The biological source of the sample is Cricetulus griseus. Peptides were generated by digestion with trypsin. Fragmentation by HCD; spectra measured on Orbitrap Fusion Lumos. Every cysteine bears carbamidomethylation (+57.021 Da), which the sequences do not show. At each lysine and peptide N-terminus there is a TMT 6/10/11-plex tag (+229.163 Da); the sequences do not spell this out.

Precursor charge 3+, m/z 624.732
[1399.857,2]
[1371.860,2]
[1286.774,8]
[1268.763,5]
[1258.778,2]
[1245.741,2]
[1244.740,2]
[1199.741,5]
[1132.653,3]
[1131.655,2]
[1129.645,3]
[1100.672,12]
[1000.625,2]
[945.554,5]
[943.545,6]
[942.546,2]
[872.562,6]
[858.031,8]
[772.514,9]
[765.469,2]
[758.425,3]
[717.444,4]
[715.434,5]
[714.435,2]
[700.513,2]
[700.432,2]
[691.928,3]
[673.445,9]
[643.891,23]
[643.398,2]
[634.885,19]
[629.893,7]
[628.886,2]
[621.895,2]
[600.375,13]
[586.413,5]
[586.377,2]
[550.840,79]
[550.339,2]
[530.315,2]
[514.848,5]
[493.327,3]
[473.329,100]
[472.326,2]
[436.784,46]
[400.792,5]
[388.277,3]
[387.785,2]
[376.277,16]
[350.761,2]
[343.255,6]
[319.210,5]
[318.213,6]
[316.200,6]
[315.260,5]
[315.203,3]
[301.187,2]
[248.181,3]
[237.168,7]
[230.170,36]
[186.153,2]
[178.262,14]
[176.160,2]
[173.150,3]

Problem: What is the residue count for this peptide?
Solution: It has 11 residues.

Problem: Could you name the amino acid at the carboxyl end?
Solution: K = lysine.

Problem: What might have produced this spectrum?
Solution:
1) IKGDLDVSIPK (99%)

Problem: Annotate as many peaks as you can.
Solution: 473.329 = y2 | 550.840 = b6++ | 436.784 = b4++ | 230.170 = whole tag | 643.891 = b8++ | 634.885 = b8-H2O++ | 376.277 = y1 | 600.375 = b7++ | 1100.672 = b6 | 673.445 = y4 | 772.514 = y5 | 1286.774 = b8 | 237.168 = y2++ | 872.562 = b4 | 343.255 = b1 | 586.413 = y3 | 1268.763 = b8-H2O | 1199.741 = b7 | 315.260 = a1 | 493.327 = b5++ | 1258.778 = a8 | 765.469 = y10++ | 1000.625 = y7 | 700.513 = b2 | 350.761 = b2++ | 643.398 = int. KGDL | 700.432 = b9++ | 1371.860 = a9 | 530.315 = int. KGD | 1399.857 = b9

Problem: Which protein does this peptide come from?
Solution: Neuroblast differentiation-associated protein AHNAK isoform X20 (Ahnak, A0A9J7GVT0), residues 4214 to 4224 (shared; other genes: 1).

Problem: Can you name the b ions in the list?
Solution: b1, b2, b4, b5, b6, b7, b8 and b9.